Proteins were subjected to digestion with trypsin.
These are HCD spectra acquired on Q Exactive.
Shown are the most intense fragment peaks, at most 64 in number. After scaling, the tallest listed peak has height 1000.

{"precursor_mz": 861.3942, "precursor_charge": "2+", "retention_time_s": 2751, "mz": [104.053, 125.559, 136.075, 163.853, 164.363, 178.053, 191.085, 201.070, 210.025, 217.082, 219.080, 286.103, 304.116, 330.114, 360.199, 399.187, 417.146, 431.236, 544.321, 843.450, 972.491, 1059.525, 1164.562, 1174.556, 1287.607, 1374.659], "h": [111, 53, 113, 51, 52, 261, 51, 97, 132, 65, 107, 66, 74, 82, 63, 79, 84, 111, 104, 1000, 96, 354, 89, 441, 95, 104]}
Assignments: y4 360.199; y5 431.236; y6 544.321; y9 843.450; y10 972.491; y11 1059.525; y12 1174.556; y14 1374.659; b2 219.080; b2-H2O 201.070; b3-H2O 330.114; b4-H2O 417.146; a2 191.085; internal SE 217.082; internal SES-H2O 286.103; internal SES 304.116; Imm-M 104.053
Top hit: MSESLDSEPAMLAGGAR, 0.99
Calculated monoisotopic mass: 1720.7760 Da; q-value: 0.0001